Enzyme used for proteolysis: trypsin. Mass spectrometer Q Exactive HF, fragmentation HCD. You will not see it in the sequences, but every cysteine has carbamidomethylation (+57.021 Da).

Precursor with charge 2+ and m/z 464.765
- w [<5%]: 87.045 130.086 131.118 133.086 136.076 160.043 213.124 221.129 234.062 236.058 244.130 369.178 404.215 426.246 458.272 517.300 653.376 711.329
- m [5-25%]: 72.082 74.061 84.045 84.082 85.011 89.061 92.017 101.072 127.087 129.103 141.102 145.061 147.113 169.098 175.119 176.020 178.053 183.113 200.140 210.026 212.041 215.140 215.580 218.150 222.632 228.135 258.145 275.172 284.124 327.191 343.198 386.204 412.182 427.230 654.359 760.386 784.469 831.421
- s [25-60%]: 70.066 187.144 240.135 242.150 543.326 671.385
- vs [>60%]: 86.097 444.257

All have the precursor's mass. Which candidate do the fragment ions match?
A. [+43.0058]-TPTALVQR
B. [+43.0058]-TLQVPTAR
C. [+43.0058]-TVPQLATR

B, i.e. [+43.0058]-TLQVPTAR.

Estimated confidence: strong, 85%
Annotated peaks:
mz,ion
70.066,P immonium
72.082,V immonium
74.061,T immonium
84.045,Q-NH3 immonium
86.097,L/I immonium
101.072,Q immonium
145.061,b1
175.119,y1
200.140,internal QV-CO
222.632,y4^2
228.135,internal QV
240.135,b2-H2O
242.150,internal LQ
258.145,b2
327.191,y6-H2O^2
369.178,b3-NH3
386.204,b3
426.246,y4-H2O
427.230,y4-NH3
444.257,y4
543.326,y5
653.376,y6-H2O
654.359,y6-NH3
671.385,y6
784.469,y7